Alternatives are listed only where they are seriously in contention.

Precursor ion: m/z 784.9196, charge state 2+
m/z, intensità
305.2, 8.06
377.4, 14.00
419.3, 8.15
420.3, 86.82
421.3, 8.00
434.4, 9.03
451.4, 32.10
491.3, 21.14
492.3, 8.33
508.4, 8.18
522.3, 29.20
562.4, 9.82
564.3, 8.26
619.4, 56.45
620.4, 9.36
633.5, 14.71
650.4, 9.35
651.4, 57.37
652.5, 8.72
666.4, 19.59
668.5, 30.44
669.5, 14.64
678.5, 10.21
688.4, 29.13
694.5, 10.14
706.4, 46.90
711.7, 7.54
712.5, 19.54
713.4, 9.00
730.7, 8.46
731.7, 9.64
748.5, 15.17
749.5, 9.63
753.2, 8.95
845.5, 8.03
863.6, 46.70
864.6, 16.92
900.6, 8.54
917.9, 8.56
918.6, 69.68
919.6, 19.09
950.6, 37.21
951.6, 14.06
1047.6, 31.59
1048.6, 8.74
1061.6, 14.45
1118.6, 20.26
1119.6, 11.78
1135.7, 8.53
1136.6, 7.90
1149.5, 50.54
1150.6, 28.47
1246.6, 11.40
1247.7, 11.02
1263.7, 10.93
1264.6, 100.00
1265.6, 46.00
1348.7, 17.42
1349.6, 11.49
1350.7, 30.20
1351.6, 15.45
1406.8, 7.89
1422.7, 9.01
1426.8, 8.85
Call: (+304.21)-DAQSPDEAK(+304.21)
Reliability: high, 99%
PTMs: an iTRAQ 8-plex tag on the N-terminus and an iTRAQ 8-plex tag on K9 | Chemical formula: C52[13C]14H109N17[15N]2O24 | Monoisotopic mass: 1567.8303 Da | Error: -3.6 ppm | Explained intensity: 60% | Measured neutral mass: 1567.825 Da
Marked peaks:
y1 451.4
y2 522.3
y3 651.4
y5 863.6
y6 950.6
y8 1149.5
b1 420.3
b2 491.3
b3 619.4
b4 706.4
b6 918.6
b7 1047.6
b8 1118.6
y1-NH3 434.4
y3-H2O 633.5
y5-H2O 845.5
y7-NH3 1061.6
b4-H2O 688.4
a4 678.5
b1 iso1 421.3
b2 iso1 492.3
b3 iso1 620.4
y3 iso1 652.5
y5 iso1 864.6
b6 iso1 919.6
y6 iso1 951.6
b7 iso1 1048.6
b8 iso1 1119.6
y8 iso1 1150.6

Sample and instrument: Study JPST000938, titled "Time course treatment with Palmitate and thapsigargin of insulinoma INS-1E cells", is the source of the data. The specimen is from Rattus rattus. Sample conditions: material: INS-1E insulinoma cells; strain: INS-1E. The digesting enzyme was trypsin. Acquisition details: instrument LTQ Orbitrap Velos, fragmentation CID. Fragments were measured at unit resolution, so match them within 0.5 m/z.